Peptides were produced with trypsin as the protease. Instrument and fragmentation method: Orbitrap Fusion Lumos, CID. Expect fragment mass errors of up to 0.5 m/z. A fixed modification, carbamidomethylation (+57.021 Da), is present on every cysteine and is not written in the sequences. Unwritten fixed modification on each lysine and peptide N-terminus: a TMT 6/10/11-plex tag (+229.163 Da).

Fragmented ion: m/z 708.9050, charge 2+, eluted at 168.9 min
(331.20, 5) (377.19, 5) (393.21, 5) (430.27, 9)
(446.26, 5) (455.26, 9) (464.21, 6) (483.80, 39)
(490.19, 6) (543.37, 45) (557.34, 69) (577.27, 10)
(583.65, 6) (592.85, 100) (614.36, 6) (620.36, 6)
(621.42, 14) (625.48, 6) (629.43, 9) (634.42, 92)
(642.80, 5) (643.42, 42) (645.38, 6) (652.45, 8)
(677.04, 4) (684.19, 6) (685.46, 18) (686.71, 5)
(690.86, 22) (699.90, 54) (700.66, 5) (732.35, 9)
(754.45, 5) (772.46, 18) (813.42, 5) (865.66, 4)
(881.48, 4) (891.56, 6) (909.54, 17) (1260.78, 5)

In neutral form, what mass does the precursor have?
Subtract 1.00728 from the m/z and multiply the result by 2: 1415.795 Da.

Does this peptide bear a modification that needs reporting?
No.

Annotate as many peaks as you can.
645.38: y6 | 732.35: y7 | 614.36: b4 | 685.46: b5 | 772.46: b6 | 909.54: b7 | 455.26: b7(2+) | 483.80: b8(2+) | 557.34: b9(2+) | 592.85: b10(2+) | 643.42: b11(2+) | 490.19: y5-H2O | 393.21: y8-H2O(2+) | 754.45: b6-H2O | 891.56: b7-H2O | 881.48: a7 | 699.90: p-H2O(2+)

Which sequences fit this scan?
ASLLASHGFATL, probability 0.99

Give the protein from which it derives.
Bile acid-CoA:amino acid N-acyltransferase (Baat, Q63276), residues 178 to 189.

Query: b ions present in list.
b4, b5, b6, b7, b8, b9, b10 and b11.